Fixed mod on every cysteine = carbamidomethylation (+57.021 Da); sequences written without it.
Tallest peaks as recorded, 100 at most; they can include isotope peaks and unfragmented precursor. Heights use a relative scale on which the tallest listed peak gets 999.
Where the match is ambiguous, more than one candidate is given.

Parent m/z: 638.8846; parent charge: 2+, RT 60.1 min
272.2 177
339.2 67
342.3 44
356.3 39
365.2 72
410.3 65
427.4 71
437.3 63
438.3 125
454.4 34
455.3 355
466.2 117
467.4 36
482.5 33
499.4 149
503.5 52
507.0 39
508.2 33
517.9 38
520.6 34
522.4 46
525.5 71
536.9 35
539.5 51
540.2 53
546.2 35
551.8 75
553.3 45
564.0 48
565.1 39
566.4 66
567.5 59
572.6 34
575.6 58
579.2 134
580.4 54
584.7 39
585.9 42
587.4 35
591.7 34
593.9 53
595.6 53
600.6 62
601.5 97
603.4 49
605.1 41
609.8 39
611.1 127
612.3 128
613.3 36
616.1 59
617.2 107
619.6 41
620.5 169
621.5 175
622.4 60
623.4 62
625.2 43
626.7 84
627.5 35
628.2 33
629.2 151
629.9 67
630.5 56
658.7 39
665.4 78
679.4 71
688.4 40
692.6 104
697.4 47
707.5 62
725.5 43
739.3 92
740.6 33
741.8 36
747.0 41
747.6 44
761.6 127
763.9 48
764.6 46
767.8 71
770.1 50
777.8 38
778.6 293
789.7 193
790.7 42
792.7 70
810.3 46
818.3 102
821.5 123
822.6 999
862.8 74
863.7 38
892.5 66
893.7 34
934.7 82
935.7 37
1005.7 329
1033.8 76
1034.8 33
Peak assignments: y3 at 272.2; y5 at 499.4; y6 at 612.3; y7 at 725.5; y8 at 822.6; b4 at 342.3; b5 at 455.3; b7 at 665.4; b8 at 778.6; b9 at 892.5; b10 at 1005.7; b5-H2O at 437.3; b5-NH3 at 438.3; b8-NH3 at 761.6; a5 at 427.4; y6 isotope at 613.3; b9 isotope at 893.7
Possible sequences:
#1 VGNALPLINIPVG - firm, 99%
PTMs: none; Chemical formula: C59H101N15O16; Monoisotopic mass: 1275.7551 Da; Cleavages seen: 7 of 12; Protein: Large ribosomal subunit protein uL2 (rplB, P42919); Residues: 126-138; Organism: Bacillus subtilis; Termini: one end was not made by the enzyme

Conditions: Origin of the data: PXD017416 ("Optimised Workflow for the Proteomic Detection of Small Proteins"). Sample organism: Bacillus subtilis subsp. subtilis str. 168. Experimental condition: strain: 168 trp+; material: cells (intracellular proteins); extract: Lys-C digest; method: LTQ Orbitrap Elite, CID. Fragmentation | CID. Fragment masses are of low resolution, good to about 0.5 m/z.